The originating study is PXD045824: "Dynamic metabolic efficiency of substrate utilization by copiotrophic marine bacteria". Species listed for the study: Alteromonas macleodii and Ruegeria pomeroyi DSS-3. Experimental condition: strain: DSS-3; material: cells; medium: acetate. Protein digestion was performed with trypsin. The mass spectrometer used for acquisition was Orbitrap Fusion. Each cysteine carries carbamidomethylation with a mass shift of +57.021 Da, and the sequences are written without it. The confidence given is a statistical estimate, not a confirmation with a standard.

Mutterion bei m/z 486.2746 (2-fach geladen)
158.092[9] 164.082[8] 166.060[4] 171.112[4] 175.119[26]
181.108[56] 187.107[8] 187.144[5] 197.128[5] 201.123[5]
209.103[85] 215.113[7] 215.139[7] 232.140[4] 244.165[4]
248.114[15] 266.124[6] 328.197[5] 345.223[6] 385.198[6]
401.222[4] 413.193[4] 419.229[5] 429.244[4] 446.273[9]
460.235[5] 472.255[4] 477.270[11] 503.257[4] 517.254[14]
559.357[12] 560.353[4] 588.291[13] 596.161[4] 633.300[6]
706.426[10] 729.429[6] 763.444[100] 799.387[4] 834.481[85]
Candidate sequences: {"HAGFLTLGR": 0.99}
Monoisotopic mass: 970.5348 Da
Precursor mass error: -0.2 ppm
Backbone bonds with an ion: 8 of 8
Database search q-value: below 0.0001
Source protein: L-asparaginase, thermolabile family (SPO3349, Q5LN63)
Position in protein: 139-147
Precursor neutral mass: 970.535 Da
Order not fixed by the main ion series: none
What each peak is:
  175.119 y1
  232.140 y2
  345.223 y3
  446.273 y4
  559.357 y5
  706.426 y6
  763.444 y7
  834.481 y8
  209.103 b2
  266.124 b3
  413.193 b4
  158.092 y1-NH3
  215.113 y2-NH3
  328.197 y3-NH3
  429.244 y4-NH3
  248.114 b3-H2O
  181.108 a2
  385.198 a4
  477.270 precursor-H2O 2+
  171.112 LG internal
  187.144 LT-CO internal
  197.128 LT-H2O internal
  215.139 LT internal
  419.229 GFLT internal